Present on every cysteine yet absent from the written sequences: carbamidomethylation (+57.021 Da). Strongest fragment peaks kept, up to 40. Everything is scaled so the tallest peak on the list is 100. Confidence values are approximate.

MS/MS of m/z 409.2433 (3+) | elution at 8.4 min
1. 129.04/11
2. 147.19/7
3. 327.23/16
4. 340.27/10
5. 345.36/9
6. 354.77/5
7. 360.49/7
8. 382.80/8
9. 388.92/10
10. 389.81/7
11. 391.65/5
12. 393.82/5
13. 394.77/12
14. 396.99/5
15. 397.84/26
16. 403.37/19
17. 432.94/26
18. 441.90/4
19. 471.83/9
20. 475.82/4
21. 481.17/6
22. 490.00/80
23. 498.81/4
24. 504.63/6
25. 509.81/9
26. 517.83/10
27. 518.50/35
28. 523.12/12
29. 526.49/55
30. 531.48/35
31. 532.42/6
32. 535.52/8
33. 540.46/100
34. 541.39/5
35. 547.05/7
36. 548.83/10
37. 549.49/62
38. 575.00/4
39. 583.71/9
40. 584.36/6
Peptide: RGLPVRGQNTK
Est. probability: 0.99
Modifications: none | Elemental formula: C51H92N20O15 | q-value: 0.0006 | Protein match: Small ribosomal subunit protein uS13 (rpsM, A0A2T5IP93) | Protein positions: 93-103 | Precursor neutral mass: 1224.708 Da
Explained peaks:
  129.04 a1 or y1-H2O
  327.23 b3
  340.27 b6^2
  403.37 precursor-H2O^3
  432.94 b8^2
  490.00 y4
  523.12 b5
  535.52 y10^2
  540.46 b10^2
  547.05 y5

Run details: This one is from Trichococcus patagoniensis. The sample was digested using trypsin. Setup: LTQ Orbitrap, CID. Fragment m/z values are accurate only to about 0.5.